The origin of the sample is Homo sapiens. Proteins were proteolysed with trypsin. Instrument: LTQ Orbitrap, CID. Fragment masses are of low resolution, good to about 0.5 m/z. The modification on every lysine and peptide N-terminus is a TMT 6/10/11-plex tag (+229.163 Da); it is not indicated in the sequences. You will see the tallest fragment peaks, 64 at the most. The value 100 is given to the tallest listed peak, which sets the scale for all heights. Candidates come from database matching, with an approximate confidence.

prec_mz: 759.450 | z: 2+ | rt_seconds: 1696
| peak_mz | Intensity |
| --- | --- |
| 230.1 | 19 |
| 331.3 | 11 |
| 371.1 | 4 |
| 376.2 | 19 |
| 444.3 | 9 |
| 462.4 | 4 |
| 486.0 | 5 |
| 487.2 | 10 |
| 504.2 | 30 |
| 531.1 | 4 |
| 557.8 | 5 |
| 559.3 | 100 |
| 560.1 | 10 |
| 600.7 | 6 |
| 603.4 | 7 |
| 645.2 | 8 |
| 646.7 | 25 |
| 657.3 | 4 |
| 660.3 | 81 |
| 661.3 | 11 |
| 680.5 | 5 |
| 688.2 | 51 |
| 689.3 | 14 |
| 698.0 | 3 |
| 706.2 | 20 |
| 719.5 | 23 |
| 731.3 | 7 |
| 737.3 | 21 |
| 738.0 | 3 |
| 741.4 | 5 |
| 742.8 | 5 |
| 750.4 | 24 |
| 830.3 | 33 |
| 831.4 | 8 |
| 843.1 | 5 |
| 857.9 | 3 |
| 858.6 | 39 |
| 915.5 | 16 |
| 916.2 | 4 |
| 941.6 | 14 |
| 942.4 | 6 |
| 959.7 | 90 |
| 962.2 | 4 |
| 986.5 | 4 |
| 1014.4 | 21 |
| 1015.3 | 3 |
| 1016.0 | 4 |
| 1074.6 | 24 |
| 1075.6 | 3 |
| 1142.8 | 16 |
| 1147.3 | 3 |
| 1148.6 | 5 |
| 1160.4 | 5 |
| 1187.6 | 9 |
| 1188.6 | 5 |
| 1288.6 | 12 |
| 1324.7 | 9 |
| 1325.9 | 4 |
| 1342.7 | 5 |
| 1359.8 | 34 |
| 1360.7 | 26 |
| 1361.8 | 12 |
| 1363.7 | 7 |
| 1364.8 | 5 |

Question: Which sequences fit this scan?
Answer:
#1 TLDEAVGVQK (0.99)

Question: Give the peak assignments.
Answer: 376.2 (y1); 504.2 (y2); 603.4 (y3); 660.3 (y4); 830.3 (y6); 959.7 (y7); 1074.6 (y8); 1187.6 (y9); 331.3 (b1); 444.3 (b2); 559.3 (b3); 688.2 (b4); 858.6 (b6); 915.5 (b7); 1014.4 (b8); 487.2 (y2-NH3); 941.6 (y7-H2O); 731.3 (a5); 986.5 (a8); 750.4 (parent-H2O++); 560.1 (b3 13C); 661.3 (y4 13C); 689.3 (b4 13C); 831.4 (y6 13C); 1015.3 (b8 13C); 1075.6 (y8 13C); 1188.6 (y9 13C)

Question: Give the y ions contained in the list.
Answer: y1, y2, y3, y4, y6, y7, y8 and y9.

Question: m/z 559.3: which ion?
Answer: What appears at m/z 559.3 is b3, namely the first 3 residues (TLD), charge 1+.

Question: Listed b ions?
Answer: b1, b2, b3, b4, b6, b7 and b8.

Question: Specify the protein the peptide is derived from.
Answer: Bridge-like lipid transfer protein family member 2 (BLTP2, Q14667), residues 837 to 846.